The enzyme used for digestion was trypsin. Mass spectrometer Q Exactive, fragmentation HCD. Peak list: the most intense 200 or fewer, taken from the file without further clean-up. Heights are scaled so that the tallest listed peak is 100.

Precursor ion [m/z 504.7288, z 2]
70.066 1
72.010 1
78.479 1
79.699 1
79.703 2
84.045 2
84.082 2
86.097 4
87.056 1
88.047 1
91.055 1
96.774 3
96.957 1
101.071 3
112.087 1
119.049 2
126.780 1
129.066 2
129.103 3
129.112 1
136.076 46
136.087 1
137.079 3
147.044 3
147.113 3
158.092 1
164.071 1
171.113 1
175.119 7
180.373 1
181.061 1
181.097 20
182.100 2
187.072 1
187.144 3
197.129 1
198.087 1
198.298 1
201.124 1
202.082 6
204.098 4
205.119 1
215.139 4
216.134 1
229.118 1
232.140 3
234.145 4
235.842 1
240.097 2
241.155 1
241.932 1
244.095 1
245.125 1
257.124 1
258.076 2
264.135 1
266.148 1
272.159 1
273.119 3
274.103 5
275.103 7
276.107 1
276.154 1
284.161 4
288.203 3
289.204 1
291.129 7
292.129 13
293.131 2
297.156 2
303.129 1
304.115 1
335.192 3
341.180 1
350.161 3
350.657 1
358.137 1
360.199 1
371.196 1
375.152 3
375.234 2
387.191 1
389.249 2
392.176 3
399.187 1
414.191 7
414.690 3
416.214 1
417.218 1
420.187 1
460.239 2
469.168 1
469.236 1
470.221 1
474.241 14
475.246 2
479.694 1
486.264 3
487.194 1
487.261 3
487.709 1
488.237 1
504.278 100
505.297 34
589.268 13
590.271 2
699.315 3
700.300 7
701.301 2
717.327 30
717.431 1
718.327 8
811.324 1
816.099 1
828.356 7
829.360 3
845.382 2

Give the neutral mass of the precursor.
1007.443 Da, from (m/z − 1.00728) × 2.

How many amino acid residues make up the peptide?
Number of residues: 9.

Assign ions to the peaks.
84.045: immonium Q-NH3, 101.071: immonium Q, 112.087: immonium R-NH3, 129.112: immonium R, 136.076: immonium Y, 137.079: immonium Y M+1, 158.092: y1-NH3, 175.119: y1, 232.140: y2, 257.124: internal QQ, 264.135: a2, 275.103: b2-NH3, 276.107: b2-NH3 M+1, 292.129: b2, 293.131: b2 M+1, 350.161: y7-H2O++, 350.657: y7-NH3++, 358.137: internal QDGG, 360.199: y3, 414.191: y8-H2O++, 414.690: y8-H2O++ M+1, 417.218: y4, 420.187: b3, 474.241: y5, 475.246: y5 M+1, 589.268: y6, 590.271: y6 M+1, 699.315: y7-H2O, 700.300: y7-NH3, 701.301: y7-NH3 M+1, 717.327: y7, 718.327: y7 M+1, 828.356: y8-NH3, 829.360: y8-NH3 M+1, 845.382: y8

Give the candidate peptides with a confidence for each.
  YQQDGGQGR - high, 99%